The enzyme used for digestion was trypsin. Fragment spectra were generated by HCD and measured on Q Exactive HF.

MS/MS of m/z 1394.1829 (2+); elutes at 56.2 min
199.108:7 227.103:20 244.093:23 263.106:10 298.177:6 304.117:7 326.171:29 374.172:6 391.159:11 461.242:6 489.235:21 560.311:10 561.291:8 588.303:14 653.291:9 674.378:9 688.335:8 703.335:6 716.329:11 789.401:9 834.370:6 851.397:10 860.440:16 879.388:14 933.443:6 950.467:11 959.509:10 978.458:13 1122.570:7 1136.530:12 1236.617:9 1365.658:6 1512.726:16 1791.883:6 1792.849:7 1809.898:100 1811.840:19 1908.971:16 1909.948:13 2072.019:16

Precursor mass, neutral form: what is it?
2786.351 Da, from (m/z − 1.00728) × 2.

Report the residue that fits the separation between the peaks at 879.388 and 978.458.
The distance between the peaks is 99.070, which fits the residue mass of valine (V), 99.068.

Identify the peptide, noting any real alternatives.
1) DQFPEVYVPTVFENYVADIEVEGK	high, 90%

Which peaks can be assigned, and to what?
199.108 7 PT internal
227.103 20 PE internal
244.093 23 b2
263.106 10 unknown
298.177 6 VPT internal
304.117 7 unknown
326.171 29 PEV internal
374.172 6 FPE internal
391.159 11 b3
461.242 6 YVPT internal
489.235 21 PEVY internal
560.311 10 unknown
561.291 8 y5
588.303 14 PEVYV internal
653.291 9 unknown
674.378 9 y6
688.335 8 a6
703.335 6 unknown
716.329 11 b6
789.401 9 y7
834.370 6 unknown
851.397 10 a7
860.440 16 y8
879.388 14 b7
933.443 6 unknown
950.467 11 a8
959.509 10 y9
978.458 13 b8
1122.570 7 y10
1136.530 12 unknown
1236.617 9 y11
1365.658 6 y12
1512.726 16 y13
1791.883 6 y16-18
1792.849 7 y16-17
1809.898 100 y16
1811.840 19 b15-17
1908.971 16 y17
1909.948 13 unknown
2072.019 16 y18

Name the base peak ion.
The peak at m/z 1809.898 is assigned to y16, which represents the last 16 residues (PTVFENYVADIEVEGK), charge 1+.

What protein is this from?
Uncharacterized protein (pdam_00016060, A0A3M6TVM7, Pocillopora damicornis), residues 491 to 514; number of other genes with the same peptide: 1.